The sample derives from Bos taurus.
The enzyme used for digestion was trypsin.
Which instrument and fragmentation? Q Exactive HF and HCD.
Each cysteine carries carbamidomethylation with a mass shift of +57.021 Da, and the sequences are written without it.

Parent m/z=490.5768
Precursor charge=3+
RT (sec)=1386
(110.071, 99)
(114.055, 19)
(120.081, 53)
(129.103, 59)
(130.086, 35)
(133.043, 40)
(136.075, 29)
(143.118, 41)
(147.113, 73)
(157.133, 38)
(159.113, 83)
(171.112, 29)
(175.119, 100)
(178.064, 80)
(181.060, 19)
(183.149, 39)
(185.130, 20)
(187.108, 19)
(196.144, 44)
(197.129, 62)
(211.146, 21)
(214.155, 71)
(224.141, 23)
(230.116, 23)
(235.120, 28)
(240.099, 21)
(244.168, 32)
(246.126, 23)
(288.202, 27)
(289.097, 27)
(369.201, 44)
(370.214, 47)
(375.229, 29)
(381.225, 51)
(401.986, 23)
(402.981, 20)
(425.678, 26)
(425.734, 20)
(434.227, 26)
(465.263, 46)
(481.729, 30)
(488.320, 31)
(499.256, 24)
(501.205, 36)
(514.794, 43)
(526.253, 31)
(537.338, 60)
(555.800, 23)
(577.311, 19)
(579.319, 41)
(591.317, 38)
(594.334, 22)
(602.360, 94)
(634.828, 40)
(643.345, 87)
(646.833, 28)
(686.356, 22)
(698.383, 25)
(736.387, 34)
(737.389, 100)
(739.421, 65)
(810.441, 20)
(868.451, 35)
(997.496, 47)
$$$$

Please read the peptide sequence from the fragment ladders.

The precursor's neutral mass is 1468.709 Da, given m/z 490.5768 and charge 3+.

The y ions, taken from the C-terminus, build up from water plus a proton (19.018):
y1 175.119: +156.101 = R
y2 288.202: +113.083 = L/I
y3 375.229: +87.027 = S
y4 488.320: +113.091 = L/I
y5 602.360: +114.040 = N
y6 739.421: +137.061 = H
y7 868.451: +129.030 = E
y8 997.496: +129.045 = E
End of the y ladder to MH+: 472.22 = a gap that this step does not resolve

Putting the steps together: {472.22}EEHNLSLR. This is not a full sequence. L stands for leucine or isoleucine, which have the same mass.

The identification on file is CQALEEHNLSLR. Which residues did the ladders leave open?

Gap 472.22 -> C(cam)QAL (472.210)
Its calculated mass is 1468.709 Da, and the precursor gives 1468.709.

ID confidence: almost certain
Fragment ions: 175.119 -> y1 | 110.071 -> H immonium | 602.360 -> y5 | 739.421 -> y6 | 997.496 -> y8 | 370.214 -> y6²⁺ | 133.043 -> a1 | 591.317 -> y10²⁺ | 868.451 -> y7 | 488.320 -> y4 | 375.229 -> y3 | 646.833 -> y11-NH3²⁺ | 288.202 -> y2 | 289.097 -> b2 | 425.678 -> b7-H2O²⁺ | 499.256 -> y8²⁺ | 555.800 -> y9²⁺ | 425.734 -> y7-H2O²⁺